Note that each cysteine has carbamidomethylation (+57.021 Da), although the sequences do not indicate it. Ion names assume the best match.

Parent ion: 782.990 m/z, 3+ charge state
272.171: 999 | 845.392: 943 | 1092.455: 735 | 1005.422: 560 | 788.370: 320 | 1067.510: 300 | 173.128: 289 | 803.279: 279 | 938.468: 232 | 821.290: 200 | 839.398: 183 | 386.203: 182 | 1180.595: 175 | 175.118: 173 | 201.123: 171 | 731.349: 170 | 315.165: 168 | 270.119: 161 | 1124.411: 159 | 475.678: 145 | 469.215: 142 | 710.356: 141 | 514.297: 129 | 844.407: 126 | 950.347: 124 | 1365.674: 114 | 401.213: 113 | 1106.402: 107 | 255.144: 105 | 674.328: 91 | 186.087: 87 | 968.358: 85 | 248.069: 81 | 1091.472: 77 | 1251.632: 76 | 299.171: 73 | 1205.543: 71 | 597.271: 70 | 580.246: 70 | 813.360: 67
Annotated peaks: y1 = 175.118 | y2 = 272.171 | y3 = 401.213 | y4 = 514.297 | y5 = 674.328 | y6 = 731.349 | y7 = 788.370 | y8 = 845.392 | y9 = 1005.422 | y10 = 1092.455 | y11 = 1205.543 | b8 = 821.290 | b9 = 968.358 | y2-NH3 = 255.144 | b8-H2O = 803.279 | b9-H2O = 950.347 | b11-H2O = 1124.411 | int SL-CO = 173.128 | int SL = 201.123 | int SC = 248.069
Match: TGSCCGPTFSSLSCGGGCLQ[+0.9840]PR
Conf.: very strong
Could also be: none
Elemental formula: C92H147N29O35S4; Explained intensity: 68%; Bond coverage: 13 of 21; Observed mass: 2345.948 Da

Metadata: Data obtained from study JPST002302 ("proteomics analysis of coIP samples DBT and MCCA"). Organism of origin: Mus musculus. Sample details: treatment: anti-MCCA antibody pull-down. Proteins were subjected to digestion with trypsin. MS/MS on Q Exactive, fragmentation by HCD.